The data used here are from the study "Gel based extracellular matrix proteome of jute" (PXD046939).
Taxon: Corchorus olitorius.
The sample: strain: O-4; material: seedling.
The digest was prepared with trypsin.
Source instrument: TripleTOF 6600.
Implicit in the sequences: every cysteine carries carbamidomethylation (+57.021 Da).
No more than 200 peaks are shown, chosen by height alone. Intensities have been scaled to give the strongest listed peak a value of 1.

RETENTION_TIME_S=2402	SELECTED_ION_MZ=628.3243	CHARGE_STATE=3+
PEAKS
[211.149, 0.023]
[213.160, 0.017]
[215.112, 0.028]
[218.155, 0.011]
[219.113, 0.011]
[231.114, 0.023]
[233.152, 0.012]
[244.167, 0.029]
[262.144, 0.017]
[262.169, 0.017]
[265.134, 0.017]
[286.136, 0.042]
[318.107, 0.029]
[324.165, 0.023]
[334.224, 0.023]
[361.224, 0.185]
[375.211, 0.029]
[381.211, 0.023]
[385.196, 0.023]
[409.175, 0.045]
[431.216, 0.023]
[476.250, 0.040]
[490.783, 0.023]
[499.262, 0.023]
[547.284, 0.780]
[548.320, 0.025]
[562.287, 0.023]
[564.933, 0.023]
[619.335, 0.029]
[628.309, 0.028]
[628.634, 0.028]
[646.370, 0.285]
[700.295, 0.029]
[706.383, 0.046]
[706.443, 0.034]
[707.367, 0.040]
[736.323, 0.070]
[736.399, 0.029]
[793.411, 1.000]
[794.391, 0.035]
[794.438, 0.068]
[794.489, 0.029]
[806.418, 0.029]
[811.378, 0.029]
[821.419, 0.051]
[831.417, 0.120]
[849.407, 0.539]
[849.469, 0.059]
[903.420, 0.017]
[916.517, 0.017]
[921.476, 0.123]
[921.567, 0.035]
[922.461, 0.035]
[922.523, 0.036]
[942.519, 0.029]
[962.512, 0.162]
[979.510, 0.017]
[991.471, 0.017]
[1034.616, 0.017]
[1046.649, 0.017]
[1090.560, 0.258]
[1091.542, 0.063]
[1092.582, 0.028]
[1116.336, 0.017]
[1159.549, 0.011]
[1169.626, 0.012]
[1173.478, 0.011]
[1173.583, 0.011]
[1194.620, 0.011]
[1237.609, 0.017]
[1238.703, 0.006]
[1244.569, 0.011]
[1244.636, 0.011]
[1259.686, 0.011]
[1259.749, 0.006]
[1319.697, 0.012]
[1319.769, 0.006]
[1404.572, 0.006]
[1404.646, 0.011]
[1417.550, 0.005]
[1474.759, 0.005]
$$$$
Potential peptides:
1) GVDHPETLLQFVADVSR (confidence 0.99)
Mods: none; Molecular formula: C83H131N23O27; Calculated monoisotopic mass: 1881.9585 Da; Mass error: -3.9 ppm; Share of listed intensity explained: 73%; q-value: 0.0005; Observed mass: 1881.951 Da; Order taken from the database: G1-D3, P5-T7, S16-R17
Fragment matches: y2 (262.144), y3 (361.224), y4 (476.250), y5 (547.284), y6 (646.370), y7 (793.411), y8 (921.476), y13 (1474.759), y14(2+) (806.418), b4 (409.175), b7 (736.323), b8 (849.407), b9 (962.512), b10 (1090.560), b11 (1237.609), b11(2+) (619.335), y5-H2O(2+) (265.134), b8-H2O (831.417), b12-NH3 (1319.697), a8 (821.419), internal VAD (286.136)